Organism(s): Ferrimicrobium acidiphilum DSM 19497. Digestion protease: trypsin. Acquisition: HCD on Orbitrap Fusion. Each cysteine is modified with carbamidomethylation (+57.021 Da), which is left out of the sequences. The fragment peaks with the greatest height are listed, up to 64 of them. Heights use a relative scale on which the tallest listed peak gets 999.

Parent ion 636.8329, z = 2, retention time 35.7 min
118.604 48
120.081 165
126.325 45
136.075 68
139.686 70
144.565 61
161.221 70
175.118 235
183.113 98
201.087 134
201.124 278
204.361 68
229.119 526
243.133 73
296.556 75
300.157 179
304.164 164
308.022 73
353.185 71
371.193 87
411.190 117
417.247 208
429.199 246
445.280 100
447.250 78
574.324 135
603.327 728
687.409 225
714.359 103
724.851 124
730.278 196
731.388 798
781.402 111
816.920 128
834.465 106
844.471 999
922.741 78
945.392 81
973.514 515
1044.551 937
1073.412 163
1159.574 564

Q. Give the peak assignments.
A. 175.118 = y1+ +R | 304.164 = y2+ +E | 417.247 = y3+ +I | 603.327 = y4+ +W | 731.388 = y5+ +Q | 844.471 = y6+ +L | 973.514 = y7+ +E | 1044.551 = y8+ +A | 1159.574 = y9+ +D | 229.119 = b2+ +LD | 300.157 = b3+ +A | 429.199 = b4+ +E | 714.359 = y5-NH3+ | 411.190 = b4-H2O+ | 201.124 = a2+ | 201.087 = internal AE | 243.133 = internal EL | 353.185 = internal ELQ-H2O | 371.193 = internal ELQ

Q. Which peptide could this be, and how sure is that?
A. LDAELQWIER, probability 99%
Likely co-fragmented peptide: GYHQEDVDEFLEQVAK (3+), giving 445.280 = y4+ | 574.324 = y5+ | 687.409 = y6+ | 730.278 = b6+